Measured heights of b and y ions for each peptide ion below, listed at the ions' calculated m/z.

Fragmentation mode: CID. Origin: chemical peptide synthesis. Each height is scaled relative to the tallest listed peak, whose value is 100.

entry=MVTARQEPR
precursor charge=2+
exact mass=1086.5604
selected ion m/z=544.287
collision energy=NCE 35
Mass      height    label
816.403   100       b7
272.172   59        y2
529.273   13        y4
175.119   9         y1
559.302   7         b5
687.361   6         b6
913.456   6         b8
429.233   5         y7²⁺
478.767   4         y8²⁺
231.116   3         b2
378.709   3         y6²⁺
401.214   2         y3
332.164   2         b3
685.374   1         y5
857.459   1         y7
408.705   1         b7²⁺
756.411   1         y6
343.191   1         y5²⁺
457.232   1         b8²⁺

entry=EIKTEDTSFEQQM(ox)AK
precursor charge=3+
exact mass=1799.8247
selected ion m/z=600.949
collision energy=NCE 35
Mass      height    label
449.210   100       y7²⁺
750.345   100       y6
621.302   86        y5
493.244   74        y4
827.867   60        b14²⁺
590.772   48        b10²⁺
897.413   33        y7
365.185   32        y3
654.801   30        b11²⁺
492.726   27        y8²⁺
792.348   27        b13²⁺
904.426   25        b8
375.676   24        y6²⁺
718.831   22        b12²⁺
779.856   16        y13²⁺
311.155   12        y5²⁺
526.251   11        b9²⁺
543.250   10        y9²⁺
817.394   10        b7
218.150   8         y2
1051.494  8         b9
984.445   6         y8
716.346   6         b6
1180.537  4         b10
452.717   4         b8²⁺
472.277   4         b4
301.163   4         b5²⁺
665.285   3         y11²⁺
715.809   3         y12²⁺
836.398   2         y14²⁺
371.229   2         b3
243.134   2         b2
1308.595  1         b11
247.126   1         y4²⁺
183.096   1         y3²⁺
186.118   1         b3²⁺
1436.654  1         b12
1329.563  1         y11
600.764   1         y10²⁺
1085.493  1         y9

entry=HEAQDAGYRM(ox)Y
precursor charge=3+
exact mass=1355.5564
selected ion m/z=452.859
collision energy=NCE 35
Mass      height    label
705.302   100       y5
326.638   81        b6²⁺
581.231   75        b5
353.155   50        y5²⁺
485.218   47        y3
355.149   33        b7²⁺
588.249   29        b10²⁺
648.281   27        y4
436.680   23        b8²⁺
652.269   20        b6
291.119   19        b5²⁺
388.673   19        y6²⁺
709.290   18        b7
324.644   16        y4²⁺
182.081   12        y1
446.187   8         y7²⁺
466.204   7         b4
514.731   4         b9²⁺
233.606   4         b4²⁺
329.117   4         y2
338.146   3         b3
776.340   3         y6
267.109   1         b2
891.367   1         y7
510.216   1         y8²⁺
243.112   1         y3²⁺
545.735   1         y9²⁺
610.256   1         y10²⁺

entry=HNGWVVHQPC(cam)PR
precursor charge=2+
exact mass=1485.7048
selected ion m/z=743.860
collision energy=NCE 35
Mass      height    label
529.255   100       y4
794.373   95        y6
675.330   87        y11²⁺
893.441   69        y7
1235.610  60        y10
992.509   55        y8
958.464   52        b8
657.314   51        y5
693.347   44        b6
830.406   42        b7
594.278   35        b5
252.109   23        b2
495.210   21        b4
618.309   16        y10²⁺
1178.589  11        y9
1349.653  7         y11
1215.548  4         b10
272.172   4         y2
432.202   3         y3
309.131   3         b3
589.798   3         y9²⁺
608.277   2         b10²⁺
447.224   1         y7²⁺
1055.517  1         b9
479.736   1         b8²⁺
415.706   1         b7²⁺

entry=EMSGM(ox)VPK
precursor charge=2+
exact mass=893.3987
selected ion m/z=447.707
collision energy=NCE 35
Mass      height    label
244.166   100       y2
634.323   86        y6
343.234   63        y3
317.665   62        y6²⁺
547.291   36        y5
261.090   9         b2
147.113   7         y1
490.269   7         y4
651.248   3         b6
748.300   2         b7
383.185   1         y7²⁺
348.122   1         b3
552.179   1         b5
405.144   1         b4
765.363   1         y7
274.149   1         y5²⁺

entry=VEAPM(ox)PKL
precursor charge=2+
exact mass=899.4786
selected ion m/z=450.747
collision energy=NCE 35
Mass      height    label
672.375   100       y6
229.118   55        b2
601.338   43        y5
300.155   21        b3
357.250   10        y3
336.691   8         y6²⁺
544.244   7         b5
801.417   7         y7
385.199   4         b7²⁺
301.173   4         y5²⁺
769.391   1         b7
504.285   1         y4
401.212   1         y7²⁺
397.208   1         b4
641.296   1         b6
260.197   1         y2
132.102   1         y1
252.646   1         y4²⁺

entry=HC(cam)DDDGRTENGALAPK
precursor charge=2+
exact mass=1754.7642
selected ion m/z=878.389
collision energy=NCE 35
Mass      height    label
672.331   100       y13²⁺
1343.655  87        y13
805.337   10        b15²⁺
721.292   7         b13²⁺
1609.666  7         b15
413.124   6         b3
756.810   5         b14²⁺
799.431   5         y8
670.388   4         y7
614.818   3         y12²⁺
1441.576  3         b13
1257.455  3         b11
643.178   3         b5
543.699   3         b9²⁺
957.348   2         b8
700.199   2         b6
1328.492  2         b12
528.151   2         b4
556.345   2         y6
629.231   2         b11²⁺
557.304   2         y11²⁺
499.324   2         y5
1200.433  2         b10
1228.628  2         y12
1512.613  2         b14
298.097   1         b2
1113.601  1         y11
1056.580  1         y10
1086.391  1         b9
315.203   1         y3
900.479   1         y9
428.287   1         y4
479.178   1         b8²⁺
400.219   1         y8²⁺
244.166   1         y2

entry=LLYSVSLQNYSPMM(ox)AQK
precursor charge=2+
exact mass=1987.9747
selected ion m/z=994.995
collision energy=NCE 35
Mass      height    label
721.337   100       y6
808.369   96        y7
1085.475  65        y9
1413.650  57        y12
1213.534  52        y10
971.432   34        y8
1181.620  32        b10
1268.652  24        b11
1326.618  21        y11
881.911   20        y15²⁺
904.514   10        b8
1512.719  9         y13
477.271   9         b4
1018.557  7         b9
346.208   7         y3
1643.781  7         b14
1842.876  7         b16
1714.818  6         b15
576.339   6         b5
800.379   6         y14²⁺
776.455   5         b7
663.371   4         b6
1599.750  3         y14
624.284   3         y5
756.863   2         y13²⁺
938.453   2         y16²⁺
707.329   2         y12²⁺
390.239   2         b3
1496.745  1         b13
1365.705  1         b12
543.241   1         y9²⁺
607.271   1         y10²⁺
1762.814  1         y15
486.220   1         y8²⁺
493.244   1         y4

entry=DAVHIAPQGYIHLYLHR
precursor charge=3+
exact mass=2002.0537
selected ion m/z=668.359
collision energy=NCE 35
Mass      height    label
734.396   100       y12²⁺
698.878   51        y11²⁺
650.352   42        y10²⁺
790.938   37        y13²⁺
651.833   28        b12²⁺
859.468   26        y14²⁺
536.283   25        b5
588.325   22        y4
423.199   20        b4
838.468   20        y6
701.409   18        y5
607.320   17        b6
419.738   13        y6²⁺
708.375   11        b13²⁺
1165.600  8         b11
586.322   8         y9²⁺
583.304   7         b11²⁺
425.262   7         y3
1052.516  7         b10
951.552   6         y7
889.453   6         b9
789.907   6         b14²⁺
476.280   5         y7²⁺
846.449   5         b15²⁺
914.978   5         b16²⁺
445.230   3         b9²⁺
312.178   3         y2
1171.637  3         y9
304.164   3         b6²⁺
704.373   3         b7
526.762   2         b10²⁺
832.431   2         b8
909.002   2         y15²⁺
1114.616  1         y8
286.140   1         b3
294.666   1         y4²⁺
1396.748  1         y11
1299.696  1         y10
351.208   1         y5²⁺
213.135   1         y3²⁺
1467.786  1         y12

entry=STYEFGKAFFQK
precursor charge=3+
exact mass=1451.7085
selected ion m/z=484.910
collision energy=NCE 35
Mass      height    label
632.822   100       y10²⁺
551.290   7         y9²⁺
189.087   6         b2
422.240   4         y3
683.346   3         y11²⁺
569.308   1         y4
640.345   1         y5
413.235   1         y7²⁺
407.193   1         b7²⁺
147.113   1         y1
486.769   1         y8²⁺
320.676   1         y5²⁺
653.809   1         b11²⁺
442.711   1         b8²⁺
589.779   1         b10²⁺
384.724   1         y6²⁺
285.158   1         y4²⁺
628.261   1         b5
685.283   1         b6
352.150   1         b3
275.171   1         y2
972.530   1         y8
884.415   1         b8
825.462   1         y7
1031.483  1         b9
813.378   1         b7
768.440   1         y6
516.245   1         b9²⁺
481.193   1         b4
1101.573  1         y9

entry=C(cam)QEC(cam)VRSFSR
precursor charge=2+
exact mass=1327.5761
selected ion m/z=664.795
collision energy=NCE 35
Mass      height    label
456.229   100       y7²⁺
496.251   59        y4
1154.472  49        b9
418.139   26        b3
652.353   26        y5
833.339   25        b6
1067.440  23        b8
289.096   23        b2
584.780   22        y9²⁺
520.751   20        y8²⁺
578.170   19        b4
409.219   17        y3
920.371   14        b7
460.689   9         b7²⁺
534.224   9         b8²⁺
911.452   7         y7
262.151   7         y2
751.421   6         y6
677.238   6         b5
1040.494  5         y8
376.214   5         y6²⁺
417.173   4         b6²⁺

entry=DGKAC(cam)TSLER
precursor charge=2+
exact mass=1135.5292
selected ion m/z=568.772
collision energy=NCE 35
Mass      height    label
511.258   100       y9²⁺
836.393   56        y7
765.356   45        y6
482.748   23        y8²⁺
605.325   16        y5
372.188   13        b4
504.278   11        y4
532.218   8         b5
962.425   6         b9
301.151   4         b3
175.119   4         y1
417.195   3         b8²⁺
417.246   3         y3
633.266   3         b6
304.162   3         y2
833.382   3         b8
720.298   1         b7
964.488   1         y8
383.182   1         y6²⁺
1021.510  1         y9
173.056   1         b2
317.137   1         b6²⁺